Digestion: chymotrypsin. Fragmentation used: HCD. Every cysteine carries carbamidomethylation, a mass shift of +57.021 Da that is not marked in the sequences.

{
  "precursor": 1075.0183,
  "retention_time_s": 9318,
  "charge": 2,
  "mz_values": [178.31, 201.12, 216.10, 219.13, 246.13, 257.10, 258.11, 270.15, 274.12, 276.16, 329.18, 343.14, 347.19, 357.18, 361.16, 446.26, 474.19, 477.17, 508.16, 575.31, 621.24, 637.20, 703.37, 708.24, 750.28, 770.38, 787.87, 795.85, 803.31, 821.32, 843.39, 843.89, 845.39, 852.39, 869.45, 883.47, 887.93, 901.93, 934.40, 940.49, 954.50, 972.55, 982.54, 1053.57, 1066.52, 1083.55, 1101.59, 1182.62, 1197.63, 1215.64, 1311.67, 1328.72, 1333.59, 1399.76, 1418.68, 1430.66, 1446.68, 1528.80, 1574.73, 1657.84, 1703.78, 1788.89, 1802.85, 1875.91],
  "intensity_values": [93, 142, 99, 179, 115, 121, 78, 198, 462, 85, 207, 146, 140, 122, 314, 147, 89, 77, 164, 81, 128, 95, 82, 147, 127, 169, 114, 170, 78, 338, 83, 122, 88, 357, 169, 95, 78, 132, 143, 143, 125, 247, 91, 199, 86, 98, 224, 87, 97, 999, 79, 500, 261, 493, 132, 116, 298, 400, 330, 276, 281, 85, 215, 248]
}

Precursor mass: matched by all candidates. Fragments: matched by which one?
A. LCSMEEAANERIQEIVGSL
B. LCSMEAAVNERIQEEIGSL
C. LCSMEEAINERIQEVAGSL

The answer is LCSMEEAINERIQEVAGSL, option C. Matched b and y ions by option: 14 for A, 9 for B and 29 for C.

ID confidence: 99%
Labelled peaks: 201.12 y2-H2O, 216.10 internal-AGS, 219.13 y2, 246.13 a2, 258.11 internal-QE, 274.12 b2, 276.16 y3, 329.18 y4-H2O, 343.14 b3-H2O, 347.19 y4, 357.18 internal-INE, 361.16 b3, 446.26 y5, 474.19 b4-H2O, 477.17 internal-SMEE, 508.16 internal-CSME, 575.31 y6, 621.24 b5, 703.37 y7, 750.28 b6, 787.87 b13++, 803.31 b7-H2O, 821.32 b7, 843.39 b14-H2O++, 843.89 b14-NH3++, 852.39 b14++, 901.93 b15++, 934.40 b8, 972.55 y9, 1101.59 y10, 1197.63 y11-H2O, 1215.64 y11, 1328.72 y12, 1333.59 b11, 1399.76 y13, 1418.68 a12, 1446.68 b12, 1528.80 y14, 1574.73 b13, 1657.84 y15, 1703.78 b14, 1788.89 y16, 1802.85 b15, 1875.91 y17